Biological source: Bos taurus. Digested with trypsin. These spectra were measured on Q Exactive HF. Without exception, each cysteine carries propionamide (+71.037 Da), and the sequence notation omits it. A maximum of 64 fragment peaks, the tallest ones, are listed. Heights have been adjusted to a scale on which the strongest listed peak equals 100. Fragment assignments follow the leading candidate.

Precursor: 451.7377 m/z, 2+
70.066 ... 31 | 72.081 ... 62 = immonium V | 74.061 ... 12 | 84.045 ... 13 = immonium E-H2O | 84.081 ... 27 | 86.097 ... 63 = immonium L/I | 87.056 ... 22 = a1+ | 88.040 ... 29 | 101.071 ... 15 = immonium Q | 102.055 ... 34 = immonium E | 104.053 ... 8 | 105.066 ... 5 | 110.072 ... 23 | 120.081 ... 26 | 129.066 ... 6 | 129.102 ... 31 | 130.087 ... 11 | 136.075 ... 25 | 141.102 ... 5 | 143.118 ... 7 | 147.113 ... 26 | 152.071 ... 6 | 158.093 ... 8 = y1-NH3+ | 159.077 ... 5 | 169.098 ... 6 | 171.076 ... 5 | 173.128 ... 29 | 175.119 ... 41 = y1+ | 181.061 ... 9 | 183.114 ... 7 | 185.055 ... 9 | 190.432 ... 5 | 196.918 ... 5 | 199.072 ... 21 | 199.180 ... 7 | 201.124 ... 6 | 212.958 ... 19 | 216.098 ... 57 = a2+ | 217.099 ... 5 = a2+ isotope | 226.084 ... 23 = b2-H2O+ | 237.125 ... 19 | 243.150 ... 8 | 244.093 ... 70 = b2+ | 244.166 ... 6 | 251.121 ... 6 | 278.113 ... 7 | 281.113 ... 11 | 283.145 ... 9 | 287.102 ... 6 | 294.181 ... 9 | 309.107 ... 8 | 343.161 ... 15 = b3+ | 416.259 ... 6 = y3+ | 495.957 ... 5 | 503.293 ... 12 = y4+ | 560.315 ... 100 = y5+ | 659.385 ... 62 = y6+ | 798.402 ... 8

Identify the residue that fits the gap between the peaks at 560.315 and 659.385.
Peak-to-peak difference 99.070; matches valine (V), residue mass 99.068.

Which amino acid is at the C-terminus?
Arginine, i.e. R.

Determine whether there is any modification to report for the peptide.
No, none to report.

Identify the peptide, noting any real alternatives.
{"NEVGSQLR": "99%"}

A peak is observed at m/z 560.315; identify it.
mz=560.315; ion=y5+; description=the last 5 residues (GSQLR), charge 1+

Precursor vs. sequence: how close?
The computed m/z is 451.7381; the error is therefore -1.0 ppm.

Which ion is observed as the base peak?
The ion y5+ accounts for m/z 560.315: the last 5 residues (GSQLR), charge 1+.

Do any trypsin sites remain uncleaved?
No, none.